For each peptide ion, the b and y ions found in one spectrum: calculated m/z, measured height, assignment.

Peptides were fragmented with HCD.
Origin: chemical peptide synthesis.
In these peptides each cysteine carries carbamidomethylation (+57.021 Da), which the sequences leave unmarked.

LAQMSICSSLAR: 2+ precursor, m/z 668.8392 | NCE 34
175.119   21 = y1,
185.128   16 = b2,
246.156   5 = y2,
313.187   29 = b3,
347.171   2 = y6++,
359.240   3 = y3,
444.228   2 = b4,
446.272   8 = y4,
531.260   2 = b5,
533.304   18 = y5,
693.335   68 = y6,
806.419   33 = y7,
893.451   100 = y8,
1024.491   81 = y9,
1152.550   17 = y10,
1223.587   6 = y11

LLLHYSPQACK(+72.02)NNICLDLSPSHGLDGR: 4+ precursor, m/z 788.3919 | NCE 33
175.119   29 = y1,
227.175   40 = b2,
232.140   48 = y2,
327.670   10 = y6++,
347.167   9 = y3,
419.712   20 = y8++,
460.251   12 = y4,
463.228   16 = y9++,
477.318   20 = b4,
517.273   20 = y5,
519.770   10 = y10++,
577.283   20 = y11++,
640.382   25 = b5,
654.332   12 = y6,
727.414   71 = b6,
741.364   13 = y7,
838.417   100 = y8,
925.449   75 = y9,
952.525   26 = b8,
1023.562   39 = b9,
1038.533   26 = y10,
1153.560   38 = y11,
1183.593   10 = b10,
1266.644   26 = y12

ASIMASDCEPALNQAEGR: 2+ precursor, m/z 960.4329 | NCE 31
159.076   14 = b2,
175.119   76 = y1,
232.140   20 = y2,
272.160   33 = b3,
361.183   12 = y3,
403.201   28 = b4,
432.220   11 = y4,
560.279   4 = y5,
561.270   9 = b6,
674.322   17 = y6,
787.406   13 = y7,
858.443   12 = y8,
955.496   100 = y9,
1084.538   20 = y10,
1133.460   2 = b11,
1244.569   12 = y11,
1359.596   19 = y12,
1360.587   11 = b13,
1446.628   15 = y13,
1517.665   18 = y14,
1648.705   2 = y15

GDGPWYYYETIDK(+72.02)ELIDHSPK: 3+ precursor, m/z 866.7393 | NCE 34
147.113   53 = y1,
173.056   22 = b2,
230.077   15 = b3,
244.166   66 = y2,
327.130   80 = b4,
331.198   48 = y3,
468.257   72 = y4,
513.209   17 = b5,
569.809   15 = y9++,
583.283   83 = y5,
627.322   14 = y10++,
676.273   23 = b6,
683.864   15 = y11++,
696.367   45 = y6,
734.388   30 = y12++,
798.909   17 = y13++,
809.452   46 = y7,
880.441   42 = y14++,
938.494   52 = y8,
961.973   44 = y15++,
1043.504   21 = y16++,
1138.610   43 = y9,
1253.637   100 = y10,
1366.721   43 = y11,
1467.769   41 = y12,
1596.812   16 = y13,
1759.875   11 = y14

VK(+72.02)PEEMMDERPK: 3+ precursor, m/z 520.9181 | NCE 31
147.113   28 = y1,
200.637   1 = y3++,
244.166   16 = y2,
265.158   8 = y4++,
300.192   73 = b2,
322.672   1 = y5++,
388.192   3 = y6++,
397.245   3 = b3,
400.267   15 = y3,
453.712   3 = y7++,
518.234   7 = y8++,
526.287   9 = b4,
529.309   45 = y4,
582.755   4 = y9++,
631.281   100 = y10++,
644.336   57 = y5,
655.330   29 = b5,
659.294   1 = b10++,
731.339   15 = y11++,
775.377   52 = y6,
786.370   8 = b6,
906.417   30 = y7,
1035.460   27 = y8,
1164.502   22 = y9

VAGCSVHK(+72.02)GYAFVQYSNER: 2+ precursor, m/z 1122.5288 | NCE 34
171.113   4 = b2,
175.119   16 = y1,
228.134   3 = b3,
304.162   4 = y2,
418.204   6 = y3,
505.237   11 = y4,
668.300   17 = y5,
796.358   22 = y6,
835.900   17 = y13++,
895.427   16 = y7,
968.462   21 = b9,
1042.495   17 = y8,
1113.532   32 = y9,
1276.596   16 = y10,
1333.617   100 = y11,
1533.733   52 = y12,
1670.792   33 = y13

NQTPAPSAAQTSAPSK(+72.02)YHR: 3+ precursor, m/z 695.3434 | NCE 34
175.119   18 = y1,
243.109   81 = b2,
312.178   10 = y2,
344.156   25 = b3,
430.225   19 = y6++,
441.209   1 = b4,
465.743   4 = y7++,
475.241   9 = y3,
509.259   1 = y8++,
512.246   2 = b5,
623.812   3 = y10++,
659.331   4 = y11++,
675.357   5 = y4,
694.849   18 = y12++,
696.331   5 = b7,
738.365   4 = y13++,
762.389   6 = y5,
767.368   3 = b8,
786.892   66 = y14++,
822.410   8 = y15++,
859.442   100 = y6,
870.937   37 = y16++,
921.461   12 = y17++,
930.479   25 = y7,
966.464   2 = b10,
1017.511   46 = y8,
1118.559   46 = y9,
1246.617   28 = y10,
1317.655   22 = y11,
1388.692   7 = y12,
1475.724   8 = y13,
1572.776   11 = y14,
1643.814   4 = y15

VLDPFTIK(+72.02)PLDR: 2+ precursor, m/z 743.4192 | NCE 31
175.119   35 = y1,
213.160   42 = b2,
290.146   4 = y2,
328.187   49 = b3,
403.230   2 = y3,
407.245   5 = y6++,
425.239   5 = b4,
457.769   2 = y7++,
500.283   100 = y4,
531.303   4 = y8++,
572.308   3 = b5,
579.830   46 = y9++,
637.343   5 = y10++,
656.363   3 = b11++,
673.356   6 = b6,
700.399   85 = y5,
786.440   2 = b7,
813.483   54 = y6,
914.531   82 = y7,
986.556   2 = b8,
1061.599   26 = y8,
1083.609   1 = b9,
1158.652   79 = y9,
1273.679   29 = y10,
1386.763   1 = y11

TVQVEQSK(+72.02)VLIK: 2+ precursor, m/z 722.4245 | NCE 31
147.113   75 = y1,
201.123   100 = b2,
260.197   33 = y2,
329.182   88 = b3,
373.281   17 = y3,
428.250   13 = b4,
444.282   8 = y7++,
472.349   14 = y4,
622.366   1 = y10++,
672.465   6 = y5,
685.352   2 = b6,
759.497   41 = y6,
772.384   2 = b7,
887.556   30 = y7,
972.500   6 = b8,
1016.599   49 = y8,
1071.568   1 = b9,
1115.667   34 = y9,
1243.726   20 = y10

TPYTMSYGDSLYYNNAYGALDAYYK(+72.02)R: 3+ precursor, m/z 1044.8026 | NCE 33
175.119   63 = y1,
199.108   12 = b2,
362.171   16 = b3,
375.235   15 = y2,
463.219   13 = b4,
538.298   20 = y3,
594.259   6 = b5,
701.362   25 = y4,
772.399   63 = y5,
887.426   67 = y6,
1000.510   34 = y7,
1016.403   11 = b9,
1071.547   15 = y8,
1103.435   8 = b10,
1128.568   100 = y9,
1216.519   13 = b11,
1291.632   65 = y10,
1362.669   16 = y11,
1379.582   11 = b12,
1476.712   7 = y12

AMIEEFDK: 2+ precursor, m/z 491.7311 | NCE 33
147.113   24 = y1,
203.085   45 = b2,
262.140   40 = y2,
316.169   2 = b3,
390.692   3 = y6++,
409.208   50 = y3,
538.251   44 = y4,
667.293   69 = y5,
780.377   100 = y6,
911.418   9 = y7

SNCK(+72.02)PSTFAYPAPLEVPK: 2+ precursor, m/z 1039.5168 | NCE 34
147.113   54 = y1,
202.082   53 = b2,
244.166   62 = y2,
682.413   66 = y6,
850.503   100 = y8,
1013.567   30 = y9,
1084.604   23 = y10,
1516.805   91 = y14

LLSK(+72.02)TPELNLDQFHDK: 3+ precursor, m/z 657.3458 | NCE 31
147.113   18 = y1,
227.175   100 = b2,
262.140   38 = y2,
273.637   1 = y4++,
314.207   14 = b3,
337.666   5 = y5++,
356.716   1 = b6++,
395.180   9 = y6++,
399.199   51 = y3,
421.237   3 = b7++,
451.722   12 = y7++,
477.779   1 = b8++,
508.743   9 = y8++,
514.324   5 = b4,
534.800   2 = b9++,
546.267   29 = y4,
565.285   12 = y9++,
591.342   1 = b10++,
615.371   21 = b5,
629.807   5 = y10++,
648.856   1 = b11++,
674.326   45 = y5,
678.333   82 = y11++,
712.424   4 = b6,
728.857   37 = y12++,
789.353   81 = y6,
828.915   1 = y13++,
841.467   17 = b7,
872.431   16 = y14++,
902.437   43 = y7,
928.973   1 = y15++,
954.551   4 = b8,
1016.480   57 = y8,
1068.594   2 = b9,
1129.564   32 = y9,
1181.678   1 = b10,
1258.606   13 = y10,
1296.705   1 = b11,
1355.659   93 = y11,
1456.707   15 = y12,
1656.823   1 = y13

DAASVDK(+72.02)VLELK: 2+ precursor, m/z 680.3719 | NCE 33
147.113   28 = y1,
187.071   100 = b2,
258.108   36 = b3,
260.197   47 = y2,
345.140   9 = b4,
389.239   22 = y3,
502.324   29 = y4,
601.392   16 = y5,
801.508   20 = y6,
916.535   70 = y7,
1015.603   37 = y8,
1102.635   47 = y9,
1173.672   16 = y10